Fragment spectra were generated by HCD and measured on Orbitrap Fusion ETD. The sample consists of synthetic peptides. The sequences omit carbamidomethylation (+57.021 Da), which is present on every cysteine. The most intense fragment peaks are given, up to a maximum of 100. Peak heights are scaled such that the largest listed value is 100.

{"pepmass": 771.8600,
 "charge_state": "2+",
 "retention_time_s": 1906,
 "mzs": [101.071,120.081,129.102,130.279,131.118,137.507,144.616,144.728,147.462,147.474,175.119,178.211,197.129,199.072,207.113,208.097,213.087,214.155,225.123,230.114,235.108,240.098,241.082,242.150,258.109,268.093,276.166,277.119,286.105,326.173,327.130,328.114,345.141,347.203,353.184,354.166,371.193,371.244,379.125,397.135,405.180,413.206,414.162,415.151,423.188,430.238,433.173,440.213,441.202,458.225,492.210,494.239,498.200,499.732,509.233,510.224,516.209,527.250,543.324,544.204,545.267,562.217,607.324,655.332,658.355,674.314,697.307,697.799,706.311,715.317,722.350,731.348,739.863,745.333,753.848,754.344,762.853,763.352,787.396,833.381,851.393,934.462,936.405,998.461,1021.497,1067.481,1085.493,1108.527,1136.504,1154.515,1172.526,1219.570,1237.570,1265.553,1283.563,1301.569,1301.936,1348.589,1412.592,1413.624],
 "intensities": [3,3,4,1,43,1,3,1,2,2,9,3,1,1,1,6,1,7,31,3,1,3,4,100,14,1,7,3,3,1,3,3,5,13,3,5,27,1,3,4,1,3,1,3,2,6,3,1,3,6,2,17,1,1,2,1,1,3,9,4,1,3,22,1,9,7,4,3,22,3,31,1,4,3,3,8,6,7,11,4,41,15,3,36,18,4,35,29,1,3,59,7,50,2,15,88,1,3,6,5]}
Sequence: LQESSFEDIM[Oxidation]ATR (almost certain)
Mods: oxidation on M10
Theoretical neutral mass: 1541.7032 Da
Precursor mass error: +1.5 ppm
Share of listed intensity explained: 83%
Cleavage: one end was not made by the enzyme
Explained peaks:
mz,ion
101.07,immonium Q
120.08,immonium F
175.12,y1
207.11,SF-28 internal
214.16,a2
225.12,b2-17
230.11,QE-28 internal
235.11,SF internal
240.10,QE-18 internal
242.15,b2
258.11,QE internal
276.17,y2
277.12,FE internal
327.13,QES-18 internal
345.14,QES internal
347.20,y3
353.18,b3-18
354.17,b3-17
371.19,b3
430.24,y4-64
440.21,b4-18
441.20,b4-17
458.23,b4
494.24,y4
499.73,y8(2+)
527.25,b5-18
543.32,y5-64
607.32,y5
658.36,y6-64
674.31,b6-18
706.31,y12-18(2+)
715.32,y12(2+)
722.35,y6
739.86,precursor-64(2+)
762.85,precursor-18(2+)
763.35,precursor-17(2+)
787.40,y7-64
833.38,y7-18
851.39,y7
934.46,y8-64
998.46,y8
1021.50,y9-64
1067.48,y9-18
1085.49,y9
1108.53,y10-64
1154.52,y10-18
1172.53,y10
1237.57,y11-64
1283.56,y11-18
1301.57,y11
1412.59,y12-17